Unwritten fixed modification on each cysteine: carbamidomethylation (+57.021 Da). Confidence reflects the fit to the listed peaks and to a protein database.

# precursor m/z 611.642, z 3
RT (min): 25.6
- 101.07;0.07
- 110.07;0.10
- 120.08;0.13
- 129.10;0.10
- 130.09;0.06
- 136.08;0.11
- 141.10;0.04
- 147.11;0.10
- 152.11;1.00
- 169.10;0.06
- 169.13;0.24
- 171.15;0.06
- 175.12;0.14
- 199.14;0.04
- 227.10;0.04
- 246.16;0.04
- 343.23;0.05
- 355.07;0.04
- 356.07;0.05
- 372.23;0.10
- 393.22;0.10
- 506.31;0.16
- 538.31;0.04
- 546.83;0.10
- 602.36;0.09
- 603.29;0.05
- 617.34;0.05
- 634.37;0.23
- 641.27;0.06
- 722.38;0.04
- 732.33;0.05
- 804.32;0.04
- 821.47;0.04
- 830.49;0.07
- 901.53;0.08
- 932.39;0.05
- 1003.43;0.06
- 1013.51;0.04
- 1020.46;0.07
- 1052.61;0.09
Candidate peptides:
- M[Oxidation]NLHEYQAK[Crotonyl]QLFAR, 0.99
Formula: C82H125N23O23S
Calculated monoisotopic mass: 1831.9039 Da
Intensity explained: 35%
Bonds covered: 8 of 13
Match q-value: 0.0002
Organism: Escherichia coli
Observed mass: 1831.904 Da
Stretches of unproven order: M1-E5, Y6-Q7
Fragment matches: Q immonium = 101.07 | H immonium = 110.07 | F immonium = 120.08 | Y immonium = 136.08 | y(1) = 175.12 | y(2) = 246.16 | y(3) = 393.22 | y(4) = 506.31 | y(5)-NH3 = 617.34 | y(5) = 634.37 | b(5) = 641.27 | y(6) = 830.49 | y(7) = 901.53 | b(7) = 932.39 | b(8) = 1003.43

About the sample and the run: Organism: Escherichia coli. The sample: material: whole-cell protein; genotype: wild type; extract: crotonyl-lysine peptide enrichment. The peptides result from digestion with trypsin. These are HCD spectra acquired on Q Exactive.